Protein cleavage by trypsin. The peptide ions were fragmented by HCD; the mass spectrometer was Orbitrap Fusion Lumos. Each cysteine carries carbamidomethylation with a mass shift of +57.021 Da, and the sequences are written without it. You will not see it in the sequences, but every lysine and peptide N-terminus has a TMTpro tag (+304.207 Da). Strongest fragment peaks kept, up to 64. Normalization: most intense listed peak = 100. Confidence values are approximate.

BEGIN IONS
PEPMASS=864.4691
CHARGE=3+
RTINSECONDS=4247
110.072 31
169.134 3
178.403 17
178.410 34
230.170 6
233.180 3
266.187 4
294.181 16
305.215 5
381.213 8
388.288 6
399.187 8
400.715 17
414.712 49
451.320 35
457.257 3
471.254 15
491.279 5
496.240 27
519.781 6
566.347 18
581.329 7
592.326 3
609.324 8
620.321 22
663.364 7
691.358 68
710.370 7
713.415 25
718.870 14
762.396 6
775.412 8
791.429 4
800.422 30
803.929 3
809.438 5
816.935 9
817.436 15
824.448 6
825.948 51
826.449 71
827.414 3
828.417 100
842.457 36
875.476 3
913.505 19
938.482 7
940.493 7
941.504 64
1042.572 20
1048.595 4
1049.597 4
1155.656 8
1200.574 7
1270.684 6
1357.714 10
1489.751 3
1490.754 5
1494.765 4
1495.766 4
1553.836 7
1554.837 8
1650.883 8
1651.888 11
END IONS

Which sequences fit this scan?
GEEAHLPPVSDLTVEFDK - 0.99

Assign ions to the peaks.
imm H = 110.072; internal PPV = 294.181; cleaved tag = 305.215; internal PPVS = 381.213; internal PVSD = 399.187; b5(2+) = 414.712; y1 = 451.320; b6(2+) = 471.254; b2 = 491.279; internal PPVSD = 496.240; b7(2+) = 519.781; y2 = 566.347; a3 = 592.326; internal PPVSDL = 609.324; b3 = 620.321; a4 = 663.364; b4 = 691.358; y3 = 713.415; b11(2+) = 718.870; b12(2+) = 775.412; a5 = 800.422; b13-H2O(2+) = 816.935; y12-NH3(2+) = 817.436; y4-H2O = 824.448; b5 = 828.417; y4 = 842.457; b14(2+) = 875.476; a6 = 913.505; b6 = 941.504; y6 = 1042.572; y7 = 1155.656; y8 = 1270.684; y9 = 1357.714; y11 = 1553.836; y11 isotope = 1554.837

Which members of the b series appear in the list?
b2, b3, b4, b5, b6, b7, b11, b12 and b14.

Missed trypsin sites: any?
No site was missed.

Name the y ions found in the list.
y1, y2, y3, y4, y6, y7, y8, y9 and y11.